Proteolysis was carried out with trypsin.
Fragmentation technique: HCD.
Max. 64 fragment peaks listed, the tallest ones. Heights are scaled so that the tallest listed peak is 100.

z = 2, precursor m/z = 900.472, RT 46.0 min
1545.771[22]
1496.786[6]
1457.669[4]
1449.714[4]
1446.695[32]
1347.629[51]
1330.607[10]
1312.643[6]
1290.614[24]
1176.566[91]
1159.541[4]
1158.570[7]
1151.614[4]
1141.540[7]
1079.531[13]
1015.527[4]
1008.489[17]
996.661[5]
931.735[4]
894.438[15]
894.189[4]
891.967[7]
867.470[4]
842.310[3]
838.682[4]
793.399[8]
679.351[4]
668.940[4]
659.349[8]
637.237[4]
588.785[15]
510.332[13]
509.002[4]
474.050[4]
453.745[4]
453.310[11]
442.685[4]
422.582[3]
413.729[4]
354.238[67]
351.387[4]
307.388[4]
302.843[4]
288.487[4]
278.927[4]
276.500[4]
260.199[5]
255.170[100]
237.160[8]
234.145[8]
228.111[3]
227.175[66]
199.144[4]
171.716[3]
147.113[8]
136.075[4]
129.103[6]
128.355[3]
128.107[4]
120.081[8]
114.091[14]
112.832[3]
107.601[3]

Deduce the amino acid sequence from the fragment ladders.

Converting the precursor at m/z 900.472 (2+) to neutral mass gives 1798.929 Da.

y ions, from the C-terminus, starting at water plus a proton (19.018):
y1 147.113: +128.095 = K
y2 234.145: +87.032 = S
y(n) 679.351: +445.206 = a gap that this step does not resolve
y(n) 793.399: +114.048 = N
y(n) 894.438: +101.039 = T
y(n) 1008.489: +114.051 = N
y(n) 1079.531: +71.042 = A
y(n) 1176.566: +97.035 = P
y(n) 1290.614: +114.048 = N
y(n) 1347.629: +57.015 = G
y(n) 1446.695: +99.066 = V
y(n) 1545.771: +99.076 = V
Gap from the last y ion to MH+: 254.17 = a gap that this step does not resolve

b series, reading in from the N-terminus, initial value a proton (1.007):
b(n) 255.170: +254.163 = a gap that this step does not resolve
b(n) 354.238: +99.068 = V
b(n) 453.310: +99.072 = V
b(n) 510.332: +57.022 = G

The steps fix <254.163>VVGNPANTN<445.206>SK, where a mass stands for residues that they leave open.

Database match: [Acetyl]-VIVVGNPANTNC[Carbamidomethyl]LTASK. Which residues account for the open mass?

254.163 = [Acetyl]-VI (calculated 254.163)
445.206 = C[Carbamidomethyl]LTA (calculated 445.200)
Calculated mass 1798.925 Da; observed 1798.929 Da.

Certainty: 0.99
Fragment matches: 114.091 a1, 129.103 y1-H2O, 147.113 y1, 199.144 internal VV, 227.175 a2, 234.145 y2, 237.160 b2-H2O, 255.170 b2, 354.238 b3, 453.310 b4, 510.332 b5, 588.785 y11++, 679.351 y6, 793.399 y7, 891.967 precursor-NH3++, 894.438 y8, 1008.489 y9, 1079.531 y10, 1158.570 y11-H2O, 1159.541 y11-NH3, 1176.566 y11, 1290.614 y12, 1330.607 y13-NH3, 1347.629 y13, 1446.695 y14, 1545.771 y15